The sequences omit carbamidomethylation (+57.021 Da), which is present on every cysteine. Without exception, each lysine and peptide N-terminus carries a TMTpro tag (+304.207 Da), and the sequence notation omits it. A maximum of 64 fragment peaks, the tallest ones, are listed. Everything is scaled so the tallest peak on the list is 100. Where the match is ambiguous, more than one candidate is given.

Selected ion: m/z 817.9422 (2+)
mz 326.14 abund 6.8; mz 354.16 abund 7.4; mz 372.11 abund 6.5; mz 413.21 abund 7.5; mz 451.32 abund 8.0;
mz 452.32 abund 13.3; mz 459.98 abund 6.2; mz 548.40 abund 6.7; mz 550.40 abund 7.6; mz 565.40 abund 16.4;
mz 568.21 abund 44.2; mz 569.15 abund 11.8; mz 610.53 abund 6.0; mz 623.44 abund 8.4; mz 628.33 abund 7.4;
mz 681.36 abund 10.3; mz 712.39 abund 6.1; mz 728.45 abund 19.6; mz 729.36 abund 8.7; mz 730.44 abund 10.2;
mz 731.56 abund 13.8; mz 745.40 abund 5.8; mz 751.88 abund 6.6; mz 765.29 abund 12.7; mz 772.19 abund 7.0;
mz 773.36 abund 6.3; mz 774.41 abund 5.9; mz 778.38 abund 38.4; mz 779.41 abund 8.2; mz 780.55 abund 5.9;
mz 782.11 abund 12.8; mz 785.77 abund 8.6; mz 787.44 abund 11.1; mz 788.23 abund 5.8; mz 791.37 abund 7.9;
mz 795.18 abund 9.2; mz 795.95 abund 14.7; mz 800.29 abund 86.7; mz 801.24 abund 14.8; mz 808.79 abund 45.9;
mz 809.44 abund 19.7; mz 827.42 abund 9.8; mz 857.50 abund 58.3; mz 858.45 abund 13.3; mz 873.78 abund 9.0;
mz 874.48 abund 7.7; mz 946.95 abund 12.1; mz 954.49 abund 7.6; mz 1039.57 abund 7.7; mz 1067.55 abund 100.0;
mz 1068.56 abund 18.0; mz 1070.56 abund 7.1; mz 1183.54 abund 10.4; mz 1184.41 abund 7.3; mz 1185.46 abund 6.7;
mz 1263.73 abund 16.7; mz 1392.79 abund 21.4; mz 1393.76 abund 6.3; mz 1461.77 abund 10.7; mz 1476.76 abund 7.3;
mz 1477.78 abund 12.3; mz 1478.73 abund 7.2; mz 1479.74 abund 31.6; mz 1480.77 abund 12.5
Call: FLYEPLPVESH
Match probability: 0.99
Modifications: only the fixed ones
Theoretical neutral mass: 1633.8676 Da
Mass error: +1.3 ppm
Bond coverage: 9 of 10
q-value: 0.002
From protein: U5 small nuclear ribonucleoprotein 200 kDa helicase (SNRNP200, O75643)
Protein positions: 1717-1727
Species: Homo sapiens
Cleavage: one end was not made by the enzyme
Residues the ladder does not order: P7-V8
Fragment matches:
| m/z | ion |
|---|---|
| 354.16 | y3-H2O |
| 372.11 | y3 |
| 452.32 | b1 |
| 548.40 | b2-NH3 |
| 550.40 | y5-H2O |
| 565.40 | b2 |
| 568.21 | y5 |
| 569.15 | y5 M+1 |
| 681.36 | y6 |
| 728.45 | b3 |
| 729.36 | b3 M+1 |
| 778.38 | y7 |
| 779.41 | y7 M+1 |
| 808.79 | p-H2O^2+ |
| 857.50 | b4 |
| 858.45 | b4 M+1 |
| 954.49 | b5 |
| 1039.57 | a6 |
| 1067.55 | b6 |
| 1068.56 | b6 M+1 |
| 1070.56 | y9 |
| 1183.54 | y10 |
| 1184.41 | y10 M+1 |
| 1263.73 | b8 |
| 1392.79 | b9 |
| 1393.76 | b9 M+1 |
| 1461.77 | b10-H2O |
| 1479.74 | b10 |
| 1480.77 | b10 M+1 |

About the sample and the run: The analysed material came from Homo sapiens. Conditions of this sample: strain: HEK293; material: streptavidin pulldown of cell lysate; extract: biotinylated proteins (BASU proximity labelling, streptavidin enrichment); mixed conditions: ZIKV sfRNA-BoxB or control RNA motif, Zika virus or mock infection. Peptides were produced with trypsin as the protease. Instrument used: Q Exactive HF. Fragmentation used: CID. Fragment tolerance: 0.5 m/z.